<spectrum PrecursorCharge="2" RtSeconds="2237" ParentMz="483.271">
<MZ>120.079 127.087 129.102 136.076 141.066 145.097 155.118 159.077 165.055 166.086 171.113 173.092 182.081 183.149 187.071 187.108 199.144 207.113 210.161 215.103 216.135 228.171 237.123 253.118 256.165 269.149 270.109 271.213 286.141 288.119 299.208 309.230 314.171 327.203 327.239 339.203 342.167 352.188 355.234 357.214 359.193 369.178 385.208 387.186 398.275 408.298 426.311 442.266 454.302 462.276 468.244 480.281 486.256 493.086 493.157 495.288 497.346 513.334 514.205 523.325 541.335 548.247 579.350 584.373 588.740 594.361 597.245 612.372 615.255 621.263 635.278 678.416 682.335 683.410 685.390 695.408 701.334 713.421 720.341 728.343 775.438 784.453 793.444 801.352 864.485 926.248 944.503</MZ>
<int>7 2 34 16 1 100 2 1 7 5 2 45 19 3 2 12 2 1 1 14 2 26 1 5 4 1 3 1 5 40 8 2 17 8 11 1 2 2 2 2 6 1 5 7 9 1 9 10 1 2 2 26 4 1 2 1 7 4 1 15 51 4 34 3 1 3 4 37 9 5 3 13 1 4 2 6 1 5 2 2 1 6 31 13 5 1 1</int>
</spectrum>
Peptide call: TADVVKVAY (very high)
Modifications: none
Matched intensity: 64%
Bond coverage: 8 of 8
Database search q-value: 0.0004
Protein: Nuclear pore membrane glycoprotein 210 (NUP210, Q8TEM1)
Organism: Homo sapiens
Fragment matches:
- a2, 145.097
- b2, 173.092
- b3, 288.119
- y5, 579.350
- y7, 793.444
- y4, 480.281
- int(VK), 228.171
- y1, 182.081
- int(DVV), 314.171
- Imm-Y, 136.076
- int(DV), 215.103
- y6, 678.416
- int(DV-28), 187.108
- int(VVK), 327.239
- int(DVVK), 442.266
- int(VKVA), 398.275
- int(KVA), 299.208
- b4, 387.186
- b8, 784.453
- a4, 359.193
- b7-18, 695.408
- y8, 864.485
- b7, 713.421
- y2, 253.118
- int(ADV), 286.141
- int(ADVV), 385.208
- b5, 486.256
- b3-18, 270.109
- int(VA), 171.113
- int(VV), 199.144
- int(AD), 187.071
- y3, 352.188
- b5-18, 468.244
- b7^2, 357.214
- y7-18, 775.438
- b4-18, 369.178
- int(AD-28), 159.077

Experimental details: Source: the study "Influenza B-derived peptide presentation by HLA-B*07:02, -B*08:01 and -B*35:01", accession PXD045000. Origin (species): Homo sapiens. Sample details: strain: C1R.B*35:01; material: B-lymphoblastoid cells; genotype: transfected with HLA-B*35:01; treatment: uninfected; extract: HLA class I peptides immunopurified with W6/32 antibody; fraction: pool 4. Enzyme field: none; sample not digested. The experiment used Q Exactive as its mass spectrometer.